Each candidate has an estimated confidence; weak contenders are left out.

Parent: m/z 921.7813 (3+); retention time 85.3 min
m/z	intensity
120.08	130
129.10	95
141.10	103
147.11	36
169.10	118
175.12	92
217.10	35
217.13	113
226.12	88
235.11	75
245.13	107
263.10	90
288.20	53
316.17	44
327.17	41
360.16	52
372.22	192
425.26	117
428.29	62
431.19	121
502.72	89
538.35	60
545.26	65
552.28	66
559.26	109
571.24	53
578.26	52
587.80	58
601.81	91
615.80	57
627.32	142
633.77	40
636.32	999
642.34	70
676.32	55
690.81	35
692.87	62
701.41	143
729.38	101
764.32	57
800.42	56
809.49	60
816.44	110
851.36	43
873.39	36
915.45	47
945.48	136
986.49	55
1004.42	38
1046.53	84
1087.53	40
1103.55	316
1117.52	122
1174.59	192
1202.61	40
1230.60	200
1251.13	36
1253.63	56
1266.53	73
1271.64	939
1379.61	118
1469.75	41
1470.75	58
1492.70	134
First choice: FDPFADASKGDDLLPAGTEDYIHIR
How sure: 99%
Also possible: none found
Molecular formula: C124H183N31O41; Theoretical neutral mass: 2762.3188 Da; Share of listed intensity explained: 74%; Protein match: Eukaryotic translation initiation factor 1 (EIF1, P41567); Species: Homo sapiens; Observed mass: 2762.322 Da; Residues the ladder does not order: F1-D2, F4-A5, D6-A7, K9-D12
Peak identities:
ion	m/z
imm F	120.08
int PA-CO	141.10
int PA	169.10
y1	175.12
int PF-CO	217.13
int PAG	226.12
a2	235.11
int PF	245.13
b2	263.10
y2	288.20
int PFA	316.17
int PAGT	327.17
b3	360.16
y3	425.26
int DPFA	431.19
y4	538.35
y9(2+)	552.28
int PAGTED	571.24
b5	578.26
y10(2+)	587.80
y11-H2O(2+)	627.32
b12(2+)	633.77
y11(2+)	636.32
y12(2+)	692.87
y5	701.41
b7	764.32
y6	816.44
b8	851.36
y7	945.48
y8	1046.53
y9	1103.55
y10	1174.59
y23(2+)	1251.13
y11-H2O	1253.63
b12	1266.53
y11	1271.64
b13	1379.61
b14	1492.70

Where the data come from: Sample species: Homo sapiens. Sample details: material: kidney tissue; method: LC-MS/MS, Q Exactive HF. Fragmentation used: HCD.